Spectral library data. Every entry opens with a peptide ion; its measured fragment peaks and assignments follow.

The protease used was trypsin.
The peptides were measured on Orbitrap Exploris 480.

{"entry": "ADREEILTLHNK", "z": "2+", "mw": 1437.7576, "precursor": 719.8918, "mz": [101.071,110.071,127.087,129.102,147.113,171.076,173.128,175.119,226.119,226.154,226.254,235.117,244.131,244.165,252.108,261.155,304.162,354.166,355.198,381.190,398.215,421.191,439.200,541.277,575.810,579.818,589.814,596.813,601.260,602.813,611.817,626.854,646.829,647.330,655.838,656.336,669.374,702.369,710.881,711.374,713.355,714.344,734.345,738.328,768.437,784.433,791.366,827.432,851.424,878.393,879.408,884.448,910.467,928.474,949.458,961.455,979.473,998.536,1013.564,1038.421,1041.554,1139.471,1150.612,1178.606], "intensity": [1720,10000,851,5990,1736,809,1077,1113,890,1657,1506,846,972,8731,1278,4329,805,1107,1114,1058,2431,998,1244,948,842,832,1727,3488,835,2159,6340,1143,2129,2252,1347,1366,962,1434,1031,2884,781,1147,780,767,1243,4030,1647,1228,933,2534,996,1101,1404,3133,881,1242,1819,778,3517,1761,7163,2036,869,2531], "assignment": ["","imm(H)","","y(1)-H2O","y(1)","","","","","","","","y(2)-NH3","","","y(2)","","","","y(3)-NH3","y(3)","","","","","","b(10)²⁺","","b(5)","","","y(10)²⁺","b(11)²⁺","b(11)²⁺ isotope","","","","","prec-H2O²⁺","prec-NH3²⁺","","b(6)","","","","","","b(7)","","","","","b(8)-H2O","b(8)","","","","","a(9)","","b(9)","","","b(10)"]}
Confidence: very likely, 90%

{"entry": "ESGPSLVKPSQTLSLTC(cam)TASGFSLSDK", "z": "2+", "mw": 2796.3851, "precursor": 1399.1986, "mz": [126.055,127.039,129.102,138.055,145.049,147.113,163.060,168.066,186.076,204.086,262.140,342.113,349.171,366.140,406.206,422.166,424.217,440.176,454.267,462.257,525.266,535.250,543.279,549.287,553.261,571.271,634.319,642.346,652.328,670.337,696.353,753.377,798.432,817.438,840.411,911.452,912.443,1012.497,1064.549,1065.036,1172.527,1263.159,1263.641,1273.580,1274.577,1291.673,1292.134,1325.700,1326.662,1335.183,1335.667,1381.692,1386.643,1387.661,1390.694,1392.172,1401.177,1473.682,1474.692,1512.247,1512.734,1999.977,2000.958,2129.062], "intensity": [2617,2328,3316,7357,2194,1040,3479,3607,2028,8931,937,1155,3278,1672,1057,2612,1835,1829,829,1719,943,4030,1396,4758,4839,2961,835,993,4195,3307,1460,2826,921,1089,3580,2019,1218,1708,1424,4151,1735,1105,887,2165,2346,2652,1715,934,1095,1100,899,1453,826,949,10000,1615,3613,1667,2024,908,2123,2546,7310,1493], "assignment": ["","","y(1)-H2O","","","y(1)","","","","","y(2)","","y(3)","","","","","b(5)-H2O","","y(4)","","","a(6)","y(5)","b(6)-H2O","b(6)","","a(7)","b(7)-H2O","b(7)","y(6)","y(7)","b(8)","","y(8)","y(9)","","y(10)","y(20)²⁺","","y(11)","","","y(12)","y(12) isotope","","","","","","","","y(13)","","prec-NH3²⁺","","","y(14)","y(14) isotope","","","y(19)","",""]}
Confidence: near certain, 99%

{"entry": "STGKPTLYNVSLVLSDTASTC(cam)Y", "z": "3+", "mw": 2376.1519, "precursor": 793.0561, "mz": [119.081,120.081,129.102,133.043,136.075,161.092,165.054,171.076,173.128,182.081,185.164,186.123,189.086,201.122,213.159,214.118,226.248,262.085,278.112,279.079,283.139,286.103,296.106,300.190,304.113,324.100,325.086,331.106,342.111,357.139,374.202,375.150,443.154,444.164,473.240,481.749,488.236,494.167,516.267,517.286,527.207,530.190,531.283,557.277,565.793,572.293,574.798,589.293,622.338,631.343,667.376,680.875,685.383,688.366,757.387,774.411,775.403,848.449,962.492,1061.564,1130.582,1148.591,1261.669,1360.750], "intensity": [1693,870,3845,6621,8657,1263,3677,900,895,6924,1315,4575,2332,2194,1050,1105,1021,3542,1473,994,1801,1472,794,1875,1164,2115,1768,985,10000,1827,1466,1331,1406,1000,1050,3401,948,1204,811,842,1071,837,2937,1715,5210,795,2328,1177,1993,1048,804,1636,3091,1724,1202,1278,1039,4294,6748,1940,4016,2349,2896,1876], "assignment": ["","","","imm(C(cam))","imm(Y)","a(2)","","b(2)-H2O","int. SL-CO","y(1)","int. LV-CO","int. GK","b(2)","int. SL","int. LV","int. NV","","int. TC(cam)","int. YN","","","int. SDT-H2O","","int. VSL","int. SDT","y(2)-H2O","","","y(2)","","b(4)","int. SDTA","y(3)","","b(9)-NH3²⁺","b(9)²⁺","","","","","","y(4)","b(10)²⁺","","b(11)-H2O²⁺","","b(11)²⁺","int. PTLYN","b(12)-H2O²⁺","b(12)²⁺","b(7)-H2O","b(13)²⁺","b(7)","int. PTLYNV","","","","b(8)","b(9)","b(10)","b(11)-H2O","b(11)","b(12)","b(13)"]}
Confidence: near certain, 99%

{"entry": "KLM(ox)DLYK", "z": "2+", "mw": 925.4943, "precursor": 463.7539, "mz": [101.107,102.091,110.071,120.081,129.102,130.086,136.076,147.113,171.076,175.119,197.165,214.191,224.176,225.159,235.119,242.187,247.144,249.158,261.126,263.069,289.650,292.165,303.649,310.176,312.154,325.223,348.161,354.166,376.153,389.222,423.252,423.744,425.238,431.755,440.251,446.233,455.242,458.241,461.239,486.238,487.224,489.234,504.249,525.336,536.308,538.287,539.217,553.333,572.310,588.304,589.337,599.320,600.307,617.335,621.324,652.320,667.310,685.321,688.404,716.401,734.408,752.404,780.394,798.407], "intensity": [796,201,809,310,10000,4419,5239,5425,238,187,1115,300,289,284,361,360,289,343,227,872,243,328,178,2094,548,177,197,293,2081,386,1978,623,220,1470,575,245,1131,426,420,227,721,518,1650,244,235,558,315,623,279,203,506,197,474,1088,1925,258,198,1353,406,585,3052,485,597,2510], "assignment": ["a(1)","","","","y(1)-H2O","y(1)-NH3","imm(Y)","y(1)","","","","a(2)","b(2)-H2O","b(2)-NH3","","b(2)","","","int. LM(ox)","int. M(ox)D","","y(2)-H2O","","y(2)","","b(3)-CH4SO","","","int. LM(ox)D","b(3)","","","","prec-CH4SO²⁺","b(4)-CH4SO","","prec-NH3²⁺","","","b(4)-H2O","b(4)-NH3","int. LM(ox)DL","b(4)","","","y(4)","int. M(ox)DLY","b(5)-CH4SO","","","a(5)","b(5)-H2O","b(5)-NH3","b(5)","y(5)-CH4SO","","y(5)-H2O","y(5)","","b(6)-CH4SO","y(6)-CH4SO","a(6)","b(6)","y(6)"]}
Confidence: near certain, 99%

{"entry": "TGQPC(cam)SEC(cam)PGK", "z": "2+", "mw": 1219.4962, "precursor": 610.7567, "mz": [101.071,105.066,115.087,127.087,129.066,129.102,130.087,131.081,133.043,143.082,147.113,155.082,159.077,169.062,171.077,175.119,176.103,181.098,186.088,186.125,204.134,209.093,226.256,230.095,244.166,248.071,258.089,259.141,269.125,283.178,287.136,301.188,304.162,345.125,356.073,369.125,377.115,443.206,444.195,461.220,467.691,474.168,491.196,522.716,543.191,590.263,597.305,601.807,604.619,604.954,606.205,616.187,627.328,634.198,646.345,677.294,678.286,730.358,794.392,806.288,837.325,845.448,916.365,934.377], "intensity": [10000,302,314,237,263,956,231,1050,486,268,558,243,3076,243,283,518,2544,269,928,293,553,361,332,602,227,403,924,591,287,269,1945,3171,1378,375,316,518,450,297,304,1796,3484,550,452,983,352,547,230,535,317,307,360,326,285,1635,411,2028,462,249,238,289,1908,262,440,9771], "assignment": ["imm(Q)","","","int. PG-CO","","y(1)-H2O","y(1)-NH3","a(2)","imm(C(cam))","","y(1)","int. PG","b(2)","","","","","","int. GQ","y(2)-H2O","y(2)","","","int. PC(cam)-CO","","int. C(cam)S","int. PC(cam)","a(3)","b(3)-H2O","y(3)-H2O","b(3)","y(3)","","int. PC(cam)S","","","int. C(cam)SE","y(4)-H2O","y(4)-NH3","y(4)","y(8)²⁺","int. PC(cam)SE","","y(9)-H2O²⁺","","y(5)","","","","","","","","int. PC(cam)SEC(cam)","","y(6)","","","","","y(7)","","y(8)-H2O","y(8)"]}
Confidence: near certain, 99%

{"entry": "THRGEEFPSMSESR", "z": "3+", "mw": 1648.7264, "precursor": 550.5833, "mz": [102.055,104.053,110.071,112.087,113.072,115.087,116.071,120.081,129.102,136.076,157.096,157.111,158.092,167.081,175.119,185.092,190.097,201.124,211.108,226.250,229.119,239.114,245.125,262.151,291.143,303.651,305.161,322.187,341.667,346.660,355.664,358.179,376.184,378.676,384.185,393.190,397.180,406.195,415.201,420.196,421.256,429.199,477.730,478.226,508.276,515.261,529.314,532.288,533.279,553.285,581.279,609.267,678.288,682.323,696.298,706.285,710.322,756.348,775.339,793.350,813.404,829.400,839.380,857.388], "intensity": [785,784,634,867,352,591,806,9975,2134,373,938,386,2046,474,10000,908,1188,1305,498,478,2174,472,413,3089,658,359,9679,1108,1331,377,3232,513,494,409,396,682,2615,569,1920,601,4564,2776,462,2633,607,836,462,8791,4749,394,1077,3212,542,1461,6976,1101,7663,420,1170,7818,360,1809,387,4704], "assignment": ["imm(E)","imm(M)","imm(H)","imm(R-NH3)","","","","imm(F)","","","int. PS-CO","","y(1)-NH3","int. PS-H2O","y(1)","int. PS","","","","","","b(2)","y(2)-NH3","y(2)","b(5)²⁺","","","","","b(6)-H2O²⁺","b(6)²⁺","","","","","","y(7)²⁺","","","b(7)-H2O²⁺","","b(7)²⁺","b(8)²⁺","y(4)","","","","","","a(5)","b(5)","y(5)","y(6)-H2O","a(6)","y(6)","","b(6)","","y(7)-H2O","y(7)","","a(7)","b(7)-H2O","b(7)"]}
Confidence: near certain, 99%